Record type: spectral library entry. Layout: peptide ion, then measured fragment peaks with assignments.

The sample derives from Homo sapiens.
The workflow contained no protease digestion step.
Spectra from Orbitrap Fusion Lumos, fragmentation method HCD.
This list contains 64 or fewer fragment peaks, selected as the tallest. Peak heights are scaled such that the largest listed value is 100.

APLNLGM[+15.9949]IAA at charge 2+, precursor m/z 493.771
mz:120.081 relInt:8
mz:129.102 relInt:6
mz:132.102 relInt:14
mz:133.086 relInt:4
mz:136.076 relInt:8
mz:149.060 relInt:9
mz:161.092 relInt:23 ion:y2
mz:163.039 relInt:4
mz:169.097 relInt:3 ion:b2
mz:173.128 relInt:5
mz:177.087 relInt:7
mz:178.216 relInt:5
mz:199.180 relInt:3
mz:201.123 relInt:8
mz:207.113 relInt:5
mz:215.138 relInt:4
mz:219.029 relInt:5
mz:227.175 relInt:4
mz:233.149 relInt:12
mz:233.165 relInt:9
mz:261.159 relInt:6
mz:267.134 relInt:5
mz:283.668 relInt:9
mz:318.147 relInt:4 ion:int. LGM[+15.9949]
mz:325.187 relInt:7 ion:int. PLN
mz:330.202 relInt:4
mz:332.213 relInt:3
mz:334.727 relInt:3
mz:336.256 relInt:8
mz:344.206 relInt:43
mz:348.673 relInt:3
mz:357.186 relInt:31
mz:367.731 relInt:14
mz:386.171 relInt:4
mz:389.185 relInt:3 ion:int. GM[+15.9949]IA
mz:396.224 relInt:5 ion:b4
mz:399.730 relInt:8
mz:402.155 relInt:6
mz:436.696 relInt:13
mz:438.271 relInt:4 ion:int. PLNL
mz:461.243 relInt:6
mz:475.828 relInt:14
mz:476.209 relInt:4
mz:509.307 relInt:8 ion:b5
mz:512.250 relInt:3
mz:549.302 relInt:4 ion:b6-NH3
mz:557.272 relInt:4
mz:566.329 relInt:32 ion:b6
mz:577.369 relInt:4
mz:621.375 relInt:4
mz:638.331 relInt:3
mz:649.367 relInt:7 ion:b7-CH4SO
mz:670.354 relInt:8
mz:685.374 relInt:4 ion:a7
mz:696.339 relInt:32 ion:b7-NH3
mz:713.365 relInt:100 ion:b7
mz:742.354 relInt:4
mz:762.451 relInt:4 ion:b8-CH4SO
mz:781.430 relInt:3
mz:798.456 relInt:12 ion:a8
mz:809.424 relInt:20 ion:b8-NH3
mz:826.450 relInt:43 ion:b8
mz:836.427 relInt:4
mz:854.439 relInt:4
Assignment confidence: very strong, 99%

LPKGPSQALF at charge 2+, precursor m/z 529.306
mz:120.081 relInt:16 ion:imm(F)
mz:129.102 relInt:4
mz:132.102 relInt:23
mz:157.133 relInt:6 ion:int. AL-CO
mz:166.086 relInt:34 ion:y1
mz:173.128 relInt:15
mz:183.149 relInt:4 ion:a2
mz:185.128 relInt:6 ion:int. AL
mz:201.123 relInt:6
mz:211.144 relInt:5 ion:b2
mz:219.134 relInt:39
mz:226.155 relInt:4 ion:int. PK
mz:279.170 relInt:20 ion:y2
mz:329.149 relInt:3
mz:333.682 relInt:3
mz:334.708 relInt:6
mz:339.239 relInt:3 ion:b3
mz:345.700 relInt:5 ion:b7-H2O++
mz:346.122 relInt:3
mz:354.705 relInt:8 ion:b7++
mz:367.222 relInt:3
mz:367.713 relInt:11
mz:372.705 relInt:5
mz:376.226 relInt:15
mz:381.219 relInt:13 ion:b8-H2O++
mz:381.710 relInt:19 ion:b8-NH3++
mz:390.224 relInt:25 ion:b8++
mz:424.255 relInt:8
mz:432.768 relInt:15
mz:437.761 relInt:3 ion:b9-H2O++
mz:438.255 relInt:4 ion:b9-NH3++
mz:446.766 relInt:6 ion:b9++
mz:463.768 relInt:5
mz:467.141 relInt:6
mz:472.763 relInt:14 ion:y9++
mz:554.294 relInt:3
mz:568.190 relInt:5
mz:569.304 relInt:5
mz:595.320 relInt:4 ion:int. PKGPSQ
mz:616.309 relInt:4
mz:625.211 relInt:3
mz:666.357 relInt:14
mz:682.388 relInt:6
mz:685.331 relInt:3
mz:708.403 relInt:15 ion:b7
mz:719.373 relInt:3 ion:y7
mz:722.231 relInt:4
mz:739.254 relInt:33
mz:751.446 relInt:5 ion:a8
mz:761.431 relInt:5 ion:b8-H2O
mz:762.416 relInt:7 ion:b8-NH3
mz:779.441 relInt:100 ion:b8
mz:810.332 relInt:3
mz:820.308 relInt:3
mz:821.302 relInt:4
mz:829.478 relInt:4
mz:838.322 relInt:27
mz:847.466 relInt:10 ion:y8
mz:864.530 relInt:3 ion:a9
mz:892.525 relInt:32 ion:b9
mz:907.345 relInt:6
mz:925.355 relInt:7
mz:926.527 relInt:8
mz:944.520 relInt:18 ion:y9
Assignment confidence: very strong, 99%

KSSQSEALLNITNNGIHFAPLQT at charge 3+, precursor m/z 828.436
mz:110.071 relInt:24 ion:imm(H)
mz:120.081 relInt:63 ion:imm(F)
mz:129.102 relInt:36
mz:136.076 relInt:46
mz:171.076 relInt:13
mz:178.217 relInt:24
mz:183.149 relInt:22
mz:199.181 relInt:11
mz:211.144 relInt:19
mz:213.087 relInt:17
mz:228.134 relInt:17
mz:230.114 relInt:43 ion:y2-H2O
mz:231.098 relInt:28 ion:y2-NH3
mz:248.125 relInt:19 ion:y2
mz:283.143 relInt:14
mz:292.129 relInt:30
mz:339.203 relInt:38 ion:int. PLQ
mz:439.198 relInt:12
mz:458.262 relInt:31 ion:y4
mz:467.691 relInt:12
mz:515.703 relInt:19
mz:524.215 relInt:28
mz:524.712 relInt:34
mz:551.222 relInt:17
mz:559.733 relInt:40
mz:560.228 relInt:100
mz:602.236 relInt:13
mz:607.211 relInt:16
mz:673.384 relInt:12
mz:678.250 relInt:24
mz:718.336 relInt:29 ion:b7
mz:754.365 relInt:11
mz:779.902 relInt:18
mz:806.305 relInt:31
mz:831.422 relInt:57 ion:b8
mz:855.407 relInt:29
mz:896.456 relInt:14
mz:904.473 relInt:29 ion:b17++
mz:934.363 relInt:20
mz:944.510 relInt:37 ion:b9
mz:964.508 relInt:20
mz:969.498 relInt:12 ion:b18-NH3++
mz:969.991 relInt:18 ion:b18-NH3++ 13C
mz:978.001 relInt:20 ion:b18++
mz:978.500 relInt:41 ion:b18++ 13C
mz:999.519 relInt:12
mz:1005.014 relInt:35 ion:b19-NH3++
mz:1013.521 relInt:55 ion:b19++
mz:1048.410 relInt:22
mz:1058.548 relInt:50 ion:b10
mz:1082.544 relInt:20 ion:y20-NH3++
mz:1096.582 relInt:11
mz:1101.433 relInt:14
mz:1105.096 relInt:12
mz:1110.573 relInt:15
mz:1118.588 relInt:28 ion:b21++
mz:1119.445 relInt:50
mz:1193.610 relInt:18 ion:y11-H2O
mz:1211.617 relInt:12 ion:y11
mz:1249.490 relInt:12
mz:1266.517 relInt:29
mz:1312.661 relInt:13 ion:y12
mz:1429.569 relInt:13
mz:1670.873 relInt:13 ion:b16
Assignment confidence: very strong, 99%